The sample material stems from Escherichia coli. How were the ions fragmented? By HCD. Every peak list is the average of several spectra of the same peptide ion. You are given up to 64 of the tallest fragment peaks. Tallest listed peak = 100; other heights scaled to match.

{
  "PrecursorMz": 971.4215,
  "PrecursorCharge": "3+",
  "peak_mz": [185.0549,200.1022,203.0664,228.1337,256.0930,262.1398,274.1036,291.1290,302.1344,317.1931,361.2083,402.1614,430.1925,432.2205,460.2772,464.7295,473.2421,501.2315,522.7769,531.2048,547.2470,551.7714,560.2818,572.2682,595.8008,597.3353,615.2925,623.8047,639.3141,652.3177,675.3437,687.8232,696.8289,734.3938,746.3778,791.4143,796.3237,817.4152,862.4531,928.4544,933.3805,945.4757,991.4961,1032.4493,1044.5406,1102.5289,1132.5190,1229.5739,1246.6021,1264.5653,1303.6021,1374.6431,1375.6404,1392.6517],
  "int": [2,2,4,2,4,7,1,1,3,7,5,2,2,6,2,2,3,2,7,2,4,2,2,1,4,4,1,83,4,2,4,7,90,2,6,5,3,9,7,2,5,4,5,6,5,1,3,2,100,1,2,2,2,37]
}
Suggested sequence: C[+57.0215]GEEDDTSGHYLRDSAQEAGHHVVDK
Confidence: very likely
Calculated monoisotopic mass: 2911.2427 Da; Cleavages seen: 12 of 25
Interpreted peaks: 185.0549 [internal-DS-H2O] | 200.1022 [internal-AQ] | 203.0664 [internal-DS] | 256.0930 [internal-DSA-H2O] | 262.1398 [y2+] | 274.1036 [internal-DSA] | 361.2083 [y3+] | 402.1614 [internal-DSAQ] | 460.2772 [y4+] | 551.7714 [y10-NH3++] | 560.2818 [y10++] | 595.8008 [y11++] | 597.3353 [y5+] | 639.3141 [y12++] | 687.8232 [y13-H2O++] | 696.8289 [y13++] | 734.3938 [y6+] | 791.4143 [y7+] | 862.4531 [y8+] | 991.4961 [y9+] | 1102.5289 [y10-NH3+] | 1374.6431 [y13-H2O+] | 1375.6404 [y13-H2O+ iso1] | 1392.6517 [y13+]